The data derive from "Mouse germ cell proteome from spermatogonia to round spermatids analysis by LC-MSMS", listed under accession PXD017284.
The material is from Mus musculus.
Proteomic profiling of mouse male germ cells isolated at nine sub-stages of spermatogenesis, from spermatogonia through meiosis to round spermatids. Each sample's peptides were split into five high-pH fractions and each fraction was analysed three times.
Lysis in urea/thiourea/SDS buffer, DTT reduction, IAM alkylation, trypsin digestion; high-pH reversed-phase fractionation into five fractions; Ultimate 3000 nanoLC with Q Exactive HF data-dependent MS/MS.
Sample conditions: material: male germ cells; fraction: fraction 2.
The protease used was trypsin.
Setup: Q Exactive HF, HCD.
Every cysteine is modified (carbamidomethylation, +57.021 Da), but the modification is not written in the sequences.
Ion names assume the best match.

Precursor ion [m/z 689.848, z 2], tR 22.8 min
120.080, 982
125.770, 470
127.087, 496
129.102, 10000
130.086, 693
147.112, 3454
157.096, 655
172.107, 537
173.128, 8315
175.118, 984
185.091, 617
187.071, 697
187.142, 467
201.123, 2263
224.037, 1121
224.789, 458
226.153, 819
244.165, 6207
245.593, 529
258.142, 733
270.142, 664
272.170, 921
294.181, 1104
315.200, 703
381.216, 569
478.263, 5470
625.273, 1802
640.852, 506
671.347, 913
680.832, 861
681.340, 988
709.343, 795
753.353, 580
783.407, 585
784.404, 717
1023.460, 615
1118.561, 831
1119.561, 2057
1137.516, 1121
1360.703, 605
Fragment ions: 147.112 (y1) | 294.181 (y2) | 381.216 (y3) | 478.263 (y4) | 1023.460 (y10) | 1137.516 (y11) | 129.102 (y1-H2O) | 130.086 (y1-NH3) | 681.340 (precursor-NH3(2+)) | 120.080 (immonium F)
Top hit: KLNSGDASQPSFK [high]
Formula: C59H95N17O21
Theoretical neutral mass: 1377.6888 Da
Matched intensity: 40%
Source protein: tRNA (adenine(37)-N6)-methyltransferase (Trmo, Q562D6)
Position in protein: 341-353
Taxon: Mus musculus
Neutral mass: 1377.681 Da